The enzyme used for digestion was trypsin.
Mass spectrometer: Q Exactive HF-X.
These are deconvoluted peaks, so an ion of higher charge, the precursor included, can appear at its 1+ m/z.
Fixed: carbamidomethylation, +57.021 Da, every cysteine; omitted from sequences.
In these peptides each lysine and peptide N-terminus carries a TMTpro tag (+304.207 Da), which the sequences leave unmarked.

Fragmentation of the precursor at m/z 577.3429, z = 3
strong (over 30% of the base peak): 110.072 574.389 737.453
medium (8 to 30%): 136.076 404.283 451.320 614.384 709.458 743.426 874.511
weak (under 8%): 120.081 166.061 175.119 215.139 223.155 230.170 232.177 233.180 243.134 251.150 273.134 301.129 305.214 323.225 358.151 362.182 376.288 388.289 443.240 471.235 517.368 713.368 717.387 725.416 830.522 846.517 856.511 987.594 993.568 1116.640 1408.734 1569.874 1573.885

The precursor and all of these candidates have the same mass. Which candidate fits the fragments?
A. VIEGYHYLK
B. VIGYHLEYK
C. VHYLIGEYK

Candidate B, VIGYHLEYK. Series b and y, matched ions: 3 for A, 12 for B and 6 for C.

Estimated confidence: 99%
Assignments:
110.072  imm(H)
136.076  imm(Y)
215.139  LE-CO internal
223.155  HL-CO internal
243.134  LE internal
251.150  HL internal
273.134  YH-CO internal
301.129  YH internal
305.214  whole tag
358.151  GYH internal
376.288  a1
404.283  b1
451.320  y1
471.235  IGYH internal
517.368  b2
574.389  b3
614.384  y2
709.458  a4
725.416  y3-H2O
737.453  b4
743.426  y3
846.517  a5
856.511  y4
874.511  b5
987.594  b6
993.568  y5
1116.640  b7